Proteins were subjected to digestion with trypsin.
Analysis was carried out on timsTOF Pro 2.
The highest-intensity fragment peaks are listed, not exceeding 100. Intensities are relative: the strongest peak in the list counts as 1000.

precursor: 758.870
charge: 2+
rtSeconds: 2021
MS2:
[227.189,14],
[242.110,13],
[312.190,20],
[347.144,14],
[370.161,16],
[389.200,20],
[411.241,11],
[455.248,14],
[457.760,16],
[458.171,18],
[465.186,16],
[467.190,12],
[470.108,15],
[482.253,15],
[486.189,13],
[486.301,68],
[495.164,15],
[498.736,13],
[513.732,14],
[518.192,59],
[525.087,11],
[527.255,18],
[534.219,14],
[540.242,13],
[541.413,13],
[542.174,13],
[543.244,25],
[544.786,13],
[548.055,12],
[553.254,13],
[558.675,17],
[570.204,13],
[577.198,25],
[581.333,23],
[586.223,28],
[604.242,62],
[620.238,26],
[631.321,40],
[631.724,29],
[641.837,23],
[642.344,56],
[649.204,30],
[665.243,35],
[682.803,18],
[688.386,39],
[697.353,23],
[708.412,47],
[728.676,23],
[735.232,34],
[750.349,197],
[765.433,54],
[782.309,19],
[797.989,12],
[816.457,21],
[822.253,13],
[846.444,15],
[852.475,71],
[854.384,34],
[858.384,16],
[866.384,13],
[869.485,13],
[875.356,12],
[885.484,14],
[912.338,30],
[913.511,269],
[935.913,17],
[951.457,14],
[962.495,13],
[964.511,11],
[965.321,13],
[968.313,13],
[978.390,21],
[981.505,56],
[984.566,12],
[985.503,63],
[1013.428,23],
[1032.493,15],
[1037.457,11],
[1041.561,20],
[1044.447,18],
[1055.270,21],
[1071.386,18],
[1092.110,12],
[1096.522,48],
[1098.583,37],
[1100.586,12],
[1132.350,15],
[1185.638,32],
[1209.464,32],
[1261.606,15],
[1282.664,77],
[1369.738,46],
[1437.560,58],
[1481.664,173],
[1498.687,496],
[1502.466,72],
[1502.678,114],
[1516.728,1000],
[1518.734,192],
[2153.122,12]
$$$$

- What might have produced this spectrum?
  1. M[+15.9949]SPSGGAPQTTPTLR, confident, 99%

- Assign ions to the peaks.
  y4 = 486.301, y6 = 688.386, y7 = 816.457, y8 = 913.511, y9 = 984.566, y10 = 1041.561, y11 = 1098.583, y12 = 1185.638, y13 = 1282.664, y13++ = 641.837, b7 = 604.242, b5-H2O = 458.171, b7-CH4SO = 540.242, b7-H2O = 586.223, b11-H2O = 1013.428, parent-NH3++ = 750.349, parent = 1516.728
Likely interfering peptide: QEYDESGPSIVHR, 2+, precursor 758.85. Ions: y3 = 411.241, y6 = 708.412, y7 = 765.433, y9 = 981.505